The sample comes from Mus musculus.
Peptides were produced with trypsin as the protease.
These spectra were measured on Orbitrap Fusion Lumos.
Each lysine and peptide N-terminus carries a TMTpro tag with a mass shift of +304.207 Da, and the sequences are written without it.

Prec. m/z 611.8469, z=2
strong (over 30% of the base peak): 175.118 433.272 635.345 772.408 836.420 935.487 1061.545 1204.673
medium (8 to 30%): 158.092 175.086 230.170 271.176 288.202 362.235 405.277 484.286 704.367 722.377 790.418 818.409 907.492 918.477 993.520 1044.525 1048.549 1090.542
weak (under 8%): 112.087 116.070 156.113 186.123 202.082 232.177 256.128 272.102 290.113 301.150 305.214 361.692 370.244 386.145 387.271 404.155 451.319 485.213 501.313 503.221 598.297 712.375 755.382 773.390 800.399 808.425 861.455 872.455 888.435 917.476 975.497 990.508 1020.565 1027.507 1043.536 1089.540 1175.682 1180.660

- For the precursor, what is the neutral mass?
  It comes to 1221.679 Da, via (m/z − 1.00728) × 2.

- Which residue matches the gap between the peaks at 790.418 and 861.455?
  The distance between the peaks is 71.037, which fits the residue mass of alanine (A), 71.037.

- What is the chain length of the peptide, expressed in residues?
  Peptide length = 8 residues.

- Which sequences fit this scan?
  GAW[Oxidation]SNVLR
Assignment confidence: good, 90%
Competing matches: none

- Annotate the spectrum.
  112.087 → Imm-R-NH3
158.092 → y1-NH3
175.118 → y1
202.082 → int SN
271.176 → y2-NH3
272.102 → int W[Oxidation]S-H2O
288.202 → y2
290.113 → int W[Oxidation]S
301.150 → int SNV
305.214 → tag ion
362.235 → b1
370.244 → y3-NH3
386.145 → int W[Oxidation]SN-H2O
387.271 → y3
404.155 → int W[Oxidation]SN
405.277 → a2
433.272 → b2
484.286 → y4-NH3
501.313 → y4
503.221 → int W[Oxidation]SNV
635.345 → b3
704.367 → b4-H2O
722.377 → b4
772.408 → y6-H2O
773.390 → y6-NH3
790.418 → y6
808.425 → a5
818.409 → b5-H2O
836.420 → b5
861.455 → y7
907.492 → a6
917.476 → b6-H2O
935.487 → b6